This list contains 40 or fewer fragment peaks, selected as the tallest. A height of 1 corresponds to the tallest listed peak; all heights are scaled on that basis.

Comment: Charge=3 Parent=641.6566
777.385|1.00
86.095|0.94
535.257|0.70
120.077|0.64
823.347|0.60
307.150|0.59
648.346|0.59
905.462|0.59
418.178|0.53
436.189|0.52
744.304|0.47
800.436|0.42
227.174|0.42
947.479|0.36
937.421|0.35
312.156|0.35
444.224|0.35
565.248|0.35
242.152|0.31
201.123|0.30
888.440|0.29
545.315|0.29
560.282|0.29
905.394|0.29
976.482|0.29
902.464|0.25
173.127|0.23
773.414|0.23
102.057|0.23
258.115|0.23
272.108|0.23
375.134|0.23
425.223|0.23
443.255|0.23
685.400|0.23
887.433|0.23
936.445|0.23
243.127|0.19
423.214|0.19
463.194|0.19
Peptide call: ILESIEDFAQELVEC[Carbamidomethyl]K (prob. 0.90)
Modifications: carbamidomethylation on C15 | Molecular formula: C84H135N19O30S | Monoisotopic mass: 1921.9343 Da | Precursor error: +7.1 ppm | Share of listed intensity explained: 44% | Bonds covered: 7 of 15 | From protein: Serine/threonine-protein phosphatase 2A regulatory subunit B'' subunit alpha (PPP2R3A, Q06190) | Protein's organism: Homo sapiens | Neutral mass: 1921.948 Da
Ions assigned: 436.189 (y3), 535.257 (y4), 648.346 (y5), 777.385 (y6), 976.482 (y8), 227.174 (b2), 443.255 (b4), 947.479 (b8), 418.178 (y3-H2O), 887.433 (y7-H2O), 444.224 (y7-H2O²⁺), 201.123 (internal SI), 86.095 (Imm-L/I), 102.057 (Imm-E)

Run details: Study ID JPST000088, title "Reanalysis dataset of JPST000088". Taxonomy: Homo sapiens. Digestion of the proteins employed trypsin. Instrument | TripleTOF 5600.